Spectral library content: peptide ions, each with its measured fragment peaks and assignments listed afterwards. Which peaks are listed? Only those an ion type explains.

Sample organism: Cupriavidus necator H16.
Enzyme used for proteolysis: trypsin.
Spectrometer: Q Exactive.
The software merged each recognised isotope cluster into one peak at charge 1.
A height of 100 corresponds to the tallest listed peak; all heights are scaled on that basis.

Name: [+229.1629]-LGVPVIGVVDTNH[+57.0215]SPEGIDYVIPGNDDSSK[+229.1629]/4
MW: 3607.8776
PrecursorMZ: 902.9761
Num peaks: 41
136.077 29 Y immonium
143.119 2 internal-IG-CO
155.082 4 internal-PG
171.114 2 internal-IG
230.172 16 tag ion
269.126 3 internal-PGN
315.262 2 a1
343.256 5 b1
376.278 12 y1
384.153 5 internal-PGND
400.278 7 b2
463.309 10 y2
471.351 7 a3
499.181 3 internal-PGNDD
499.346 25 b3
512.238 2 internal-PEGID
550.342 20 y3
596.401 4 b4
665.369 10 y4
695.467 15 b5
780.392 4 y5
808.552 9 b6
865.575 22 b7
894.448 5 y6
964.643 8 b8
1048.514 100 y8
1063.707 2 b9
1161.599 5 y9
1178.737 4 b10
1393.826 4 b12
1559.915 4 a13
1587.910 9 b13
1646.949 5 a14
1674.944 20 b14
1901.041 5 b16
1958.063 15 b17
2071.146 7 b18
2168.152 7 b19-H2O
2186.173 48 b19
2349.235 19 b20
2448.304 11 b21
Match confidence: very likely